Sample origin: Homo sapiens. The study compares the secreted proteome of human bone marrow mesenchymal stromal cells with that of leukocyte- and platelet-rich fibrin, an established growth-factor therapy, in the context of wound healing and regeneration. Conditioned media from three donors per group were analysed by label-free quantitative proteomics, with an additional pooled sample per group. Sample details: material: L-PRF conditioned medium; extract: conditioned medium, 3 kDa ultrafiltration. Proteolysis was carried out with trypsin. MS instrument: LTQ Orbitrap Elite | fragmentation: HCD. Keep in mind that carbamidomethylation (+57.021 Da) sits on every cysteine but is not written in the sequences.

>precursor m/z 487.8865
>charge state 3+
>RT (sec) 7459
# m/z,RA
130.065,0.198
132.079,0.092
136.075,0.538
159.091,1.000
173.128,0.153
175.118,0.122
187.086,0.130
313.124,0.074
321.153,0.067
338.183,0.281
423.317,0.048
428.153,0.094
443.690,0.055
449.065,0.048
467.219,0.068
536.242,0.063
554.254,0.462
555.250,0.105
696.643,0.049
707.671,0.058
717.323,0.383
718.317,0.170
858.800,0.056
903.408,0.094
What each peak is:
imm(Y)	136.075
imm(W)	159.091
y1	175.118
y2-NH3	321.153
y2	338.183
b4-H2O	428.153
y6-NH3^2	443.690
y3	467.219
y4-H2O	536.242
y4	554.254
y5	717.323
y6	903.408
First choice: DGWSLWYSEYR (confidence 0.99)
Mods: none
Formula: C69H88N16O20
Share of listed intensity explained: 73%
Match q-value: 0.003
Protein's organism: Homo sapiens
Residues whose order the peaks leave open: D1-L5